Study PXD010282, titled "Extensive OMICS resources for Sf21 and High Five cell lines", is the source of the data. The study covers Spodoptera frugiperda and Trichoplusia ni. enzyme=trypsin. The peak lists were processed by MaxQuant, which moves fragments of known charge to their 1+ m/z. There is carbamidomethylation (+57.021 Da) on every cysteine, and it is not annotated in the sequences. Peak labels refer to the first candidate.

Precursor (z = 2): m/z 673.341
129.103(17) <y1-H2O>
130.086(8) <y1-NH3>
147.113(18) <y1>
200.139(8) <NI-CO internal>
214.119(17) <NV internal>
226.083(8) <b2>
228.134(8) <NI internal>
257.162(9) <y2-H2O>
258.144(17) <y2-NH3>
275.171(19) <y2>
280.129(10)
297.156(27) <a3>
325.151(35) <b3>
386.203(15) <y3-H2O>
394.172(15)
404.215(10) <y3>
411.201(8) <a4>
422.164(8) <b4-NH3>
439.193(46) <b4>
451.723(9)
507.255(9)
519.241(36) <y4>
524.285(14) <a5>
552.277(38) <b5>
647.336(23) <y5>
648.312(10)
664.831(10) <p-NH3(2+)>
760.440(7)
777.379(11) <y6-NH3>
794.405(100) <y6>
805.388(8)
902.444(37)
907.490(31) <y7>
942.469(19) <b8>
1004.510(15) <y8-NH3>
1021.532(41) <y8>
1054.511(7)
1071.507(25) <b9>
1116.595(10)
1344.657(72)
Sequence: (pyro)-QNVNIFKDEQK
Conf.: 0.99
Modifications: cyclisation to pyroglutamate on the N-terminus | Elemental formula: C59H92N16O20 | Calculated mass: 1344.6674 Da | Explained intensity: 77% | Cleavages seen: 9 of 10 | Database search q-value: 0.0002 | Order not fixed by the main ion series: Q1-N2